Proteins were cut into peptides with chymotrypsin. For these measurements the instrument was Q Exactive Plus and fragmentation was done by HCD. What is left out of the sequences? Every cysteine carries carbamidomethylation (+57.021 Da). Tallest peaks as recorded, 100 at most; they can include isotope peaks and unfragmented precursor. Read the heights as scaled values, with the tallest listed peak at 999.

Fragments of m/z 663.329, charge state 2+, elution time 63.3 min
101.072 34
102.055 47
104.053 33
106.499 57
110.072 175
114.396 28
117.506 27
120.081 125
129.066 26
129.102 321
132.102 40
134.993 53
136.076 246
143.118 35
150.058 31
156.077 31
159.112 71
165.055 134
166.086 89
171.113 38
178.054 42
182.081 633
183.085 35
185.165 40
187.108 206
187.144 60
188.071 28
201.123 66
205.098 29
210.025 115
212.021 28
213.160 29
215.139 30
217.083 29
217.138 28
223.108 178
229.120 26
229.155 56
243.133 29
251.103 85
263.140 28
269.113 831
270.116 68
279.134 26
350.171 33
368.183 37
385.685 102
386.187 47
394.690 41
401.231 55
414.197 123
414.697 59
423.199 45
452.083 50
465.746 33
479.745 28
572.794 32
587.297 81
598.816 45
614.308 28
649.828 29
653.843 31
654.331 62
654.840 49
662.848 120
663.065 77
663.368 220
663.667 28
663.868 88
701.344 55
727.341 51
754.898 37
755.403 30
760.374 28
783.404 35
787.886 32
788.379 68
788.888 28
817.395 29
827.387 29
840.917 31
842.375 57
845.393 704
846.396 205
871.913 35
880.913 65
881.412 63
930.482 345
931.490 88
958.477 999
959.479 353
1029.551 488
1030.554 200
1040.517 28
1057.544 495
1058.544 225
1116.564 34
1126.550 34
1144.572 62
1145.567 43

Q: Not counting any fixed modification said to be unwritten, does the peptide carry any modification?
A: The answer is no.

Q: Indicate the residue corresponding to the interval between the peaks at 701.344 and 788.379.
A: The spacing of 87.035 matches serine (S), whose residue mass is 87.032.

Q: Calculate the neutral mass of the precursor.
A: Applying (m/z − 1.00728) × 2 yields 1324.643 Da.

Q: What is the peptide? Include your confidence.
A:
1) RMIGENSGLVSY: confident, 99%

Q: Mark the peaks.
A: 958.477 [b9], 269.113 [y2], 845.393 [b8], 182.081 [y1], 1057.544 [b10], 1029.551 [a10], 959.479 [b9 13C], 930.482 [a9], 136.076 [imm. Y], 1058.544 [b10 13C], 187.108 [int. VS], 846.396 [b8 13C], 1030.554 [a10 13C], 414.197 [b8-H2O++], 385.685 [b7-H2O++], 931.490 [a9 13C], 251.103 [y2-H2O], 587.297 [b5], 159.112 [int. VS-CO], 270.116 [y2 13C], 788.379 [b7], 1144.572 [b11], 654.331 [prec-H2O++], 414.697 [b8-H2O++ 13C], 401.231 [b3], 701.344 [b6], 102.055 [imm. E], 386.187 [b7-H2O++ 13C], 423.199 [b8++], 1145.567 [b11 13C], 394.690 [b7++], 185.165 [int. LV-CO], 171.113 [int. IG], 368.183 [y3], 143.118 [int. IG-CO], 183.085 [y1 13C], 104.053 [imm. M], 350.171 [y3-H2O], 572.794 [b11++], 827.387 [b8-H2O], 213.160 [int. LV], 817.395 [a8], 760.374 [a7], 1040.517 [b10-NH3], 479.745 [b9++]

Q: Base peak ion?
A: m/z 958.477 = b9; the first 9 residues (RMIGENSGL), charge 1+.